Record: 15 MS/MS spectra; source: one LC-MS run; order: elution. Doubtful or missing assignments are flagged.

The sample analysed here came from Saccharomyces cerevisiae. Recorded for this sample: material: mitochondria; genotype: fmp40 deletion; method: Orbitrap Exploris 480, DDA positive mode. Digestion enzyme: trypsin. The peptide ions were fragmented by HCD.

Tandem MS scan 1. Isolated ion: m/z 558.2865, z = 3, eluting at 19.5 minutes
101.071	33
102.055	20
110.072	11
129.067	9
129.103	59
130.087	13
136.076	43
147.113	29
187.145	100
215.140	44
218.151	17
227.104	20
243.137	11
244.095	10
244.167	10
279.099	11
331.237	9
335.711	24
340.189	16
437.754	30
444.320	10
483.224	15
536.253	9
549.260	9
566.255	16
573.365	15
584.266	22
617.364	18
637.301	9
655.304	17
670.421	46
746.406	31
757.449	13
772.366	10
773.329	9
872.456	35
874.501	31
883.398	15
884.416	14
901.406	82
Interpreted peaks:
ion	m/z
y1	147.113
y2	218.151
y3	331.237
y4	444.320
y5	573.365
y6	670.421
y6 2+	335.711
y7	757.449
b2	244.095
y1-H2O	129.103
y1-NH3	130.087
b4-H2O	483.224
b5-H2O	584.266
b6-H2O	655.304
a1	101.071
int. PEL	340.189
E immonium	102.055
Best candidate: QN[Deamidated]KETAQDSPELLAK
Chance of being right: 80%
Alternatives: Q[Deamidated]NKETAQDSPELLAK - 15%
Same sequence; the site is what is uncertain.
Measured neutral mass: 1671.838 Da

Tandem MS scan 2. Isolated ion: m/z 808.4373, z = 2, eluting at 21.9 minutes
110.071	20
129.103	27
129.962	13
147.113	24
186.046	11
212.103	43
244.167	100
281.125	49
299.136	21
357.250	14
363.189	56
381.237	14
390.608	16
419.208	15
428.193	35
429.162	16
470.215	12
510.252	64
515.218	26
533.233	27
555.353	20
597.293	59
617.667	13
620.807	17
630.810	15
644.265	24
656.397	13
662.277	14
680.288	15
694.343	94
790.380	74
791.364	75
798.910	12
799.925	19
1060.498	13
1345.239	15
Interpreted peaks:
ion	m/z
y1	147.113
y2	244.167
y3	357.250
y5	555.353
y6	656.397
b10	1060.498
y1-H2O	129.103
b4-H2O	419.208
b12-H2O 2+	620.807
H immonium	110.071
Best candidate: ELGHSANIHTPTIPK with an M+1 precursor
Chance of being right: 80%
Alternatives: other - 20%
Measured neutral mass: 1614.860 Da (M+1 peak)

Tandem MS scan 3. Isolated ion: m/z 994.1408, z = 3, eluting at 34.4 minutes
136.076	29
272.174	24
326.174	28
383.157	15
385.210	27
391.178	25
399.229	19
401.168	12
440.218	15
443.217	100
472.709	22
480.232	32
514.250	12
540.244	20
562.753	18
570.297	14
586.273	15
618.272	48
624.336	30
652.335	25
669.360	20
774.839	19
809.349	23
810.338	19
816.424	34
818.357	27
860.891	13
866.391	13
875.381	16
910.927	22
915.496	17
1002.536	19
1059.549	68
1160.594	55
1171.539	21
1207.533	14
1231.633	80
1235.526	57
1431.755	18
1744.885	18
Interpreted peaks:
ion	m/z
y2	272.174
y7	816.424
y8	915.496
y9	1002.536
y10	1059.549
y11	1160.594
y12	1231.633
y14	1431.755
y17	1744.885
b4	480.232
b7 2+	391.178
b8 2+	472.709
b10	1235.526
b10 2+	618.272
b13 2+	774.839
b14 2+	818.357
b10-CH4SO	1171.539
b14-H2O 2+	809.349
b15-NH3 2+	866.391
a10	1207.533
int. PSES	401.168
Y immonium	136.076
Best candidate: HRDAPGM[Oxidation]YYQPSESIATGSVNSETIPR with an M+1 precursor
Chance of being right: 98%
Formula: C126H195N37O45S; Theoretical neutral mass: 2978.3828 Da; Measured neutral mass: 2979.401 Da (M+1 peak); Order not shown by the fragments: H1-A4, P5-M7, Y9-Q10, P11-E13, N21-I25, P26-R27

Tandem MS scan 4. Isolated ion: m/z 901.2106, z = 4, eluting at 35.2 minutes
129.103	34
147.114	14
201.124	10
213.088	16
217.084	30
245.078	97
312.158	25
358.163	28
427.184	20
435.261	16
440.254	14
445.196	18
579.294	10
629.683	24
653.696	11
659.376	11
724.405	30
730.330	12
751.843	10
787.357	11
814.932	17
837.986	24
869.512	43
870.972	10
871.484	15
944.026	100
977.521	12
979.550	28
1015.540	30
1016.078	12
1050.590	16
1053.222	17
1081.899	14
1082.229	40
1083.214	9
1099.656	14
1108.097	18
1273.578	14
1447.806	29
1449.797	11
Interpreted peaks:
ion	m/z
y1	147.114
y7	659.376
y9	869.512
y9 2+	435.261
y14	1447.806
y14 2+	724.405
y16 2+	837.986
y18 2+	944.026
y18 3+	629.683
y19 2+	979.550
y21 2+	1050.590
y22 2+	1108.097
y31 3+	1081.899
b2	245.078
b3	358.163
b4	445.196
b11	1273.578
y1-H2O	129.103
b4-H2O	427.184
a2	217.084
int. LS	201.124
int. PD	213.088
int. PDV	312.158
int. PDVK	440.254
int. PHDTK	579.294
y31 3+ M+1	1082.229
Best candidate: DELSLDDQDKNIDAAAPDVKPHDTKPIGEAAAIK with an M+1 precursor
Chance of being right: 60%
Alternatives: DELSLDDQDKN[Deamidated]IDAAAPDVKPHDTKPIGEAAAIK - 25%; DELSLDDQ[Deamidated]DKNIDAAAPDVKPHDTKPIGEAAAIK - 5%
The extra dalton could be deamidation or an isotope peak.
Measured neutral mass: 3600.813 Da (M+1 peak)

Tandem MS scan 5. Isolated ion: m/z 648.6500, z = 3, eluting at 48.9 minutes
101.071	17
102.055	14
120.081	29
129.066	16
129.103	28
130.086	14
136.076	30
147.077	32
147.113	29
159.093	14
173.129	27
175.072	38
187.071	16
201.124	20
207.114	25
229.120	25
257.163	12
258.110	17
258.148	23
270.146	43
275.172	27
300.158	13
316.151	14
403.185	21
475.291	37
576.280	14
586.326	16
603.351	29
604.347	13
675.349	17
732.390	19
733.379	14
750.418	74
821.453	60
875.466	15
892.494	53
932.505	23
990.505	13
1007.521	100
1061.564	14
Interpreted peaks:
ion	m/z
y1	147.113
y2	275.172
y4	576.280
y5	675.349
y7	875.466
y1-H2O	129.103
y1-NH3	130.086
y2-H2O	257.163
y2-NH3	258.148
Q immonium	101.071
F immonium	120.081
W immonium	159.093
Best candidate: M[Oxidation]TVDDKFNTSLVDWQK with an M+1 precursor
Chance of being right: 90%
Formula: C85H131N21O29S; Theoretical neutral mass: 1941.9142 Da; Measured neutral mass: 1942.928 Da (M+1 peak); Order not shown by the fragments: M1-T9, S10-L11, D13-W14

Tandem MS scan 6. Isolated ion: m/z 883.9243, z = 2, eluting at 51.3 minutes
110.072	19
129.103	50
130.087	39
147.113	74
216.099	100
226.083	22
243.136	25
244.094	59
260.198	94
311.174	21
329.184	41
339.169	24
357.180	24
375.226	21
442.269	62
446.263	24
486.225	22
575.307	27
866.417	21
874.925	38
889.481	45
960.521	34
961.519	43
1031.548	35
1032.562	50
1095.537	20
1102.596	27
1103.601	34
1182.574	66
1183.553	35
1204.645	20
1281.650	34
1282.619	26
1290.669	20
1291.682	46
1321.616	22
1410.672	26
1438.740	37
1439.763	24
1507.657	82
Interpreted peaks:
ion	m/z
y1	147.113
y2	260.198
y3	375.226
y4	446.263
y5	575.307
y10	1095.537
y11	1182.574
y12	1281.650
y13	1410.672
b2	244.094
b3	357.180
b4	486.225
b14	1507.657
y1-H2O	129.103
y1-NH3	130.087
b2-H2O	226.083
b3-H2O	339.169
a2	216.099
a3	329.184
prec-H2O 2+	874.925
int. LE	243.136
Best candidate: ENLEVSGENVVEADLK, carrying a sodium ion in place of a proton (+21.982 Da) at an undetermined site
Chance of being right: 90%
Measured neutral mass: 1765.834 Da

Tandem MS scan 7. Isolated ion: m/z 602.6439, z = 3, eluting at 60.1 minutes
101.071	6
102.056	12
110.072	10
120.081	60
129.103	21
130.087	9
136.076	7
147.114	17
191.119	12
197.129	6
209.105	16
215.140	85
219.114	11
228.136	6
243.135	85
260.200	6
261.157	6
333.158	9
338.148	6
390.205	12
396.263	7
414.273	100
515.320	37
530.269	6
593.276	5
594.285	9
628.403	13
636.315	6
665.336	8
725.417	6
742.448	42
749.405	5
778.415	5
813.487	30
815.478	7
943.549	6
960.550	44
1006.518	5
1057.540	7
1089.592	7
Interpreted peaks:
ion	m/z
y1	147.114
y2	261.157
y9	1057.540
b2	209.105
b3	338.148
b6	636.315
b7	749.405
y1-H2O	129.103
y1-NH3	130.087
Q immonium	101.071
E immonium	102.056
H immonium	110.072
F immonium	120.081
Best candidate: AHEIQGIIALENSFNK + a sodium ion in place of a proton (+21.982 Da) (site open)
Chance of being right: 40%
Alternatives: other - 60%
Measured neutral mass: 1804.910 Da

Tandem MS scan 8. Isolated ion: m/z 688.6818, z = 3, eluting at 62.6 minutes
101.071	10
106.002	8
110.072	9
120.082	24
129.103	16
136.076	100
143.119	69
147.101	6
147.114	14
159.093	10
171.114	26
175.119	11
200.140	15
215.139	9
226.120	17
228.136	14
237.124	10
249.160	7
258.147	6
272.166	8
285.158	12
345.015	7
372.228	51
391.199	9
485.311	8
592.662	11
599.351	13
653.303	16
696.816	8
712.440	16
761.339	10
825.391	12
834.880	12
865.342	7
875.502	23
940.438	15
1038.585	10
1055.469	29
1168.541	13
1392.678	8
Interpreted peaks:
ion	m/z
y1	147.114
y3	372.228
y4	485.311
y5	599.351
y6	712.440
y7	875.502
b2	171.114
b3	272.166
y1-H2O	129.103
y2-NH3	258.147
a2	143.119
int. LN-CO	200.140
int. LT	215.139
int. PQ	226.120
int. LN	228.136
int. YLN	391.199
Q immonium	101.071
Y immonium	136.076
Best candidate: GLTYNDTM[Oxidation]LYYLNLPQK with an M+1 precursor
Chance of being right: 90%
Formula: C94H143N21O29S; Theoretical neutral mass: 2062.0081 Da; Measured neutral mass: 2063.024 Da (M+1 peak); Order not shown by the fragments: G1-L2, Y4-Y10, P15-Q16

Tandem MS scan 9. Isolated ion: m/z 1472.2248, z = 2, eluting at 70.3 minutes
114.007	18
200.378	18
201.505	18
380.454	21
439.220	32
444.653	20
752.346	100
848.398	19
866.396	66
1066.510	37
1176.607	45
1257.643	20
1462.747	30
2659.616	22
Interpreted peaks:
ion	m/z
y3	439.220
y6	752.346
y7	866.396
y9	1066.510
b7	848.398
Best candidate: FQAEDTRPQFDLLQSVSINPTDYEK with an M+2 precursor
Chance of being right: 60%
Alternatives: other - 40%
Measured neutral mass: 2942.435 Da (M+2 peak)

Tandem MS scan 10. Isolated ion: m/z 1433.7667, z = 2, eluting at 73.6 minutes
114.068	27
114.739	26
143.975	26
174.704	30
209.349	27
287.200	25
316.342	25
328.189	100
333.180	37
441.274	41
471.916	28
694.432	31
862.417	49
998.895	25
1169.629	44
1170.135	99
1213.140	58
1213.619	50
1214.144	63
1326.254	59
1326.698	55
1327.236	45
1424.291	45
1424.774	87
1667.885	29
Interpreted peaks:
ion	m/z
y3	333.180
y21 2+	1169.629
y22 2+	1213.140
b3	328.189
b4	441.274
prec-NH3 2+	1424.774
y21 2+ M+1	1170.135
Best candidate: VDLISPTPELDLNRLDLVNTNTVEGK with an M+1 precursor
Chance of being right: 45%
Alternatives: VDLISPTPELDLN[Deamidated]RLDLVNTNTVEGK - 5%; other - 50%
The extra dalton could be deamidation or an isotope peak.
Measured neutral mass: 2865.519 Da (M+1 peak)

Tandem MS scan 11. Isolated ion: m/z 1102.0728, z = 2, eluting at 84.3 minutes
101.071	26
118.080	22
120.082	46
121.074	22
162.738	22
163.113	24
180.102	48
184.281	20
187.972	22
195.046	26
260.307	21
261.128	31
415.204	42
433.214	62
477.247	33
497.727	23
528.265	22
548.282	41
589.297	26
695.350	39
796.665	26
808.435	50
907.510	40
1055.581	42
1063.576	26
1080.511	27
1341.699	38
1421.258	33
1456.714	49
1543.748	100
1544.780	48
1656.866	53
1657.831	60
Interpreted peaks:
ion	m/z
y4	477.247
y5	548.282
y6	695.350
y7	808.435
y8	907.510
y13	1456.714
y14	1543.748
b2	261.128
b4	433.214
b4-H2O	415.204
F immonium	120.082
Best candidate: LM[Oxidation]TALLSDDYGVVLFATSNR with an M+1 precursor
Chance of being right: 90%
Formula: C97H156N24O32S; Theoretical neutral mass: 2201.1038 Da; Measured neutral mass: 2202.131 Da (M+1 peak); Order not shown by the fragments: L1-M2, T3-A4, D8-V12, T17-R20

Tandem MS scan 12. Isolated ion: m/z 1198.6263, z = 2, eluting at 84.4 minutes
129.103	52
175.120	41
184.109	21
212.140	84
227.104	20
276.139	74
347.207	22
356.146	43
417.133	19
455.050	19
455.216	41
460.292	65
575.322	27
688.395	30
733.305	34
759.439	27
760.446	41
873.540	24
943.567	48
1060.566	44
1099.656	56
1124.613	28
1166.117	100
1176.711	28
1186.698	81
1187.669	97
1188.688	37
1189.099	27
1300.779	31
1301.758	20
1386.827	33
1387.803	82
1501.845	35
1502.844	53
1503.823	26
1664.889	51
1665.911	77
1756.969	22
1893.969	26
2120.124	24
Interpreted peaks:
ion	m/z
y1	175.120
y3	347.207
y4	460.292
y5	575.322
y6	688.395
y7	759.439
y9	943.567
y11	1099.656
y12	1186.698
y14	1386.827
y15	1501.845
y16	1664.889
b2	276.139
b2-CH4SO	212.140
prec-NH3 2+	1189.099
int. PEE	356.146
int. PEEV	455.216
int. PEEVYD	733.305
y7 M+1	760.446
y15 M+1	1502.844
Best candidate: M[Oxidation]KPEEVYDSISGVALALDLTAR with an M+2 precursor
Chance of being right: 99%
Formula: C104H172N26O36S; Theoretical neutral mass: 2393.2148 Da; Measured neutral mass: 2395.238 Da (M+2 peak); Order not shown by the fragments: M1-K2, P3-V6, S9-I10, G12-V13, A14-L15, T20-A21

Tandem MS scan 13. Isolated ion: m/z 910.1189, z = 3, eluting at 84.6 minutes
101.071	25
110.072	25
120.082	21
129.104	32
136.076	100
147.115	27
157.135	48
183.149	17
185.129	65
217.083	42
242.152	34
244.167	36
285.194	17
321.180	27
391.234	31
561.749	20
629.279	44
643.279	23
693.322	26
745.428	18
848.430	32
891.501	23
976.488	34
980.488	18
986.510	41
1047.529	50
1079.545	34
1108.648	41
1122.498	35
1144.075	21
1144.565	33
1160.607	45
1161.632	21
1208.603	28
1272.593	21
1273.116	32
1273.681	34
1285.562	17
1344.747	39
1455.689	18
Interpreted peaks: -
Best candidate: unknown
Measured neutral mass: 2727.335 Da

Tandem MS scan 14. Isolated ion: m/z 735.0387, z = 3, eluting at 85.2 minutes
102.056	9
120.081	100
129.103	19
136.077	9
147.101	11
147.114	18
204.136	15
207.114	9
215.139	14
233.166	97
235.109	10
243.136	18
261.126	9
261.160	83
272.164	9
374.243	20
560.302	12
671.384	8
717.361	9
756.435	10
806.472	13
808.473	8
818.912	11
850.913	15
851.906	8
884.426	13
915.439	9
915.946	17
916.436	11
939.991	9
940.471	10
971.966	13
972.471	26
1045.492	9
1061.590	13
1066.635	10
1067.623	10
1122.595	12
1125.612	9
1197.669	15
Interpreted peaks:
ion	m/z
y1	147.114
y2	204.136
y6	560.302
y16 2+	850.913
y17 2+	915.439
y18 2+	971.966
y19 2+	1045.492
b2	261.160
b3	374.243
y1-H2O	129.103
y5-H2O 2+	243.136
y16-CH4SO 2+	818.912
a2	233.166
int. IM[Oxidation]	261.126
E immonium	102.056
F immonium	120.081
y17 2+ M+1	915.946
y18 2+ M+1	972.471
Best candidate: LFLEDETTEGIIM[Oxidation]LGEIGGK with a sodium ion in place of a proton (+21.982 Da) (unlocalised)
Chance of being right: 40%
Alternatives: other - 60%
Measured neutral mass: 2202.094 Da

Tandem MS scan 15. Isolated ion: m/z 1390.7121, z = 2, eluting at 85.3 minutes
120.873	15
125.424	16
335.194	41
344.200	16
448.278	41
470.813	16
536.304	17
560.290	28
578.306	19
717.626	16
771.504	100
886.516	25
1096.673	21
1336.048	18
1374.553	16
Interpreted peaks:
ion	m/z
y3	335.194
y4	448.278
y7	771.504
y8	886.516
y10	1096.673
b3	344.200
b5	578.306
b5-H2O	560.290
Best candidate: MIVSFVVDNSDSTSNSPIDPILLSTK with an M+1 precursor
Chance of being right: 70%
Alternatives: MIVSFVVDN[Deamidated]SDSTSNSPIDPILLSTK - 10%; MIVSFVVDNSDSTSN[Deamidated]SPIDPILLSTK - 10%
The extra dalton could be deamidation or an isotope peak.
Measured neutral mass: 2779.410 Da (M+1 peak)